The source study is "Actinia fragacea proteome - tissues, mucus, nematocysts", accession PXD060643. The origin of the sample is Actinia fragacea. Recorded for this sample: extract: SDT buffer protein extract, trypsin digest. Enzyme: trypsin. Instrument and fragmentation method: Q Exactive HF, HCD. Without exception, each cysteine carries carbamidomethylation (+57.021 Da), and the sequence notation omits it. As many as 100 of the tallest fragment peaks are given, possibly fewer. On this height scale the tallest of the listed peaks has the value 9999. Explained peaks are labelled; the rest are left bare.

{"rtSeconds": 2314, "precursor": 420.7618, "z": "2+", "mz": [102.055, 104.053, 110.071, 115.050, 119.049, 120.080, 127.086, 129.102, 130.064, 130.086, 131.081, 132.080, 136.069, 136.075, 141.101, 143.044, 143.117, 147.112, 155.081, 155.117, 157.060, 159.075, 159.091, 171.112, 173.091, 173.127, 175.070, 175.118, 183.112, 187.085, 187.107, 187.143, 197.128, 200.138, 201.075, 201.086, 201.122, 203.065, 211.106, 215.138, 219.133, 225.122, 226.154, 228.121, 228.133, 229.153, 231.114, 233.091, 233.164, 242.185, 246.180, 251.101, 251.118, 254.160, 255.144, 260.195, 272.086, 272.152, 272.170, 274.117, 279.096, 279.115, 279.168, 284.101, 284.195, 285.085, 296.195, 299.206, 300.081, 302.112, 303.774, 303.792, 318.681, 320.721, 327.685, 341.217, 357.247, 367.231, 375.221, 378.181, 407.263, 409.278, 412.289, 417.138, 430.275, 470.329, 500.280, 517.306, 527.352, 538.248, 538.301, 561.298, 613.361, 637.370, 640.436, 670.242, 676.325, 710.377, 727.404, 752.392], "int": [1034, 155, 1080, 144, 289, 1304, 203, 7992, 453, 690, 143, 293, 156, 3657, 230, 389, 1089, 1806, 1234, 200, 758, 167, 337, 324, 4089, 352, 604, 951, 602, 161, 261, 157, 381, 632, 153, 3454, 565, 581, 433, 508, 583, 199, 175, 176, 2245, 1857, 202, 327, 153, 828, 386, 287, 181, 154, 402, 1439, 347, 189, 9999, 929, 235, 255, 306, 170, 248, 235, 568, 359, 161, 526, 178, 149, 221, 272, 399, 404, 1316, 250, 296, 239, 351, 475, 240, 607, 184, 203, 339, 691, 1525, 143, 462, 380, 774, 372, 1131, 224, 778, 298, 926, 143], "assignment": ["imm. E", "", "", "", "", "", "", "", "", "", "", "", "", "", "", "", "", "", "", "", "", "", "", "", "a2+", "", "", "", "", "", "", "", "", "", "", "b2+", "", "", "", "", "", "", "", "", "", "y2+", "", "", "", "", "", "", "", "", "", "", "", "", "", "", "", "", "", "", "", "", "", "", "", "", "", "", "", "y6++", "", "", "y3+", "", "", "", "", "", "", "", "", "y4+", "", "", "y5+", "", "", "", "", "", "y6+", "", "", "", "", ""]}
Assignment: AELGIKPL
Estimated probability: 0.98
Mods: none
Formula: C39H69N9O11
Theoretical neutral mass: 839.5117 Da
Mass error: -3.1 ppm
Intensity explained: 20%
Cleavages seen: 5 of 7
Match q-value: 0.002
Peptide ends: one end was not made by the enzyme
Order not fixed by the main ion series: A1-E2, P7-L8